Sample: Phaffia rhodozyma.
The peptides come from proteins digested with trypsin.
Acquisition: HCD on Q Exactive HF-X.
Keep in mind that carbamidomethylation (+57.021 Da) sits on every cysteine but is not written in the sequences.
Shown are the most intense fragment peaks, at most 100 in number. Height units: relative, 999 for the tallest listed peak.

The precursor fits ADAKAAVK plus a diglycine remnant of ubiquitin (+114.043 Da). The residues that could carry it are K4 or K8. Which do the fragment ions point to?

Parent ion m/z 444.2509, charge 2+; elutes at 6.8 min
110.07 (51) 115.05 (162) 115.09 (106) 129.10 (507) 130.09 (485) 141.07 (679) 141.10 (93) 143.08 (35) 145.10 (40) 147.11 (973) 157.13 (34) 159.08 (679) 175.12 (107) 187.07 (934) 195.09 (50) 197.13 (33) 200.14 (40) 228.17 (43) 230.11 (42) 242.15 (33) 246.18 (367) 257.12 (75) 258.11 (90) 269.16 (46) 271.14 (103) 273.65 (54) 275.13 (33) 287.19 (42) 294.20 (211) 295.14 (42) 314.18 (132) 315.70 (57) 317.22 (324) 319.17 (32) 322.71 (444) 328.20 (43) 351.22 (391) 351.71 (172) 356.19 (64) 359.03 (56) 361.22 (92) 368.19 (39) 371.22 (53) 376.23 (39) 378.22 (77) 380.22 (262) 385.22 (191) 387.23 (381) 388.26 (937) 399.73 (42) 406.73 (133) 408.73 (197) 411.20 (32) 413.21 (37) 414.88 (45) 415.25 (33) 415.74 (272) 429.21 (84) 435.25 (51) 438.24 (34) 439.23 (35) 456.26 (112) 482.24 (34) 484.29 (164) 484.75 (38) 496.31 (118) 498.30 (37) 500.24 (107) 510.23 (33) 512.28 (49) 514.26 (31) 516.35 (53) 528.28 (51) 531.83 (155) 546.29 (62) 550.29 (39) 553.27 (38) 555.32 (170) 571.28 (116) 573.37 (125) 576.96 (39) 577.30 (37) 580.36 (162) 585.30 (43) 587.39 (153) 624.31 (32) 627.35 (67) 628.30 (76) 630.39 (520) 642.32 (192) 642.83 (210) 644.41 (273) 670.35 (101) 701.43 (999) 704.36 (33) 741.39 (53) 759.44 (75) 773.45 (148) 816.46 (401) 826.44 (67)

The peptide is ADAK(gg)AAVK; the site is K4. Fits K4, not K8: y1 at 147.11, y2 at 246.18 and y4 at 388.26.

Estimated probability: 99%
Peak labels: y1 at 147.11, y2 at 246.18, y3 at 317.22, y4 at 388.26, y5 at 630.39, y5^2+ at 315.70, y6 at 701.43, y6^2+ at 351.22, y7 at 816.46, y7^2+ at 408.73, b2 at 187.07, b3 at 258.11, b4 at 500.24, b5 at 571.28, b6 at 642.32, b7 at 741.39, y1-H2O at 129.10, y1-NH3 at 130.09, y2-H2O at 228.17, y7-H2O^2+ at 399.73, b4-H2O at 482.24, b5-H2O at 553.27, b6-H2O at 624.31, a2 at 159.08, a3 at 230.11, precursor-H2O^2+ at 435.25, internal AA-CO at 115.09, internal AA at 143.08, internal AAV at 242.15, internal AK(gg) at 314.18, internal AK(gg)A at 385.22, internal DAK(gg) at 429.21, internal AK(gg)AA at 456.26, internal K(gg)AAV at 484.29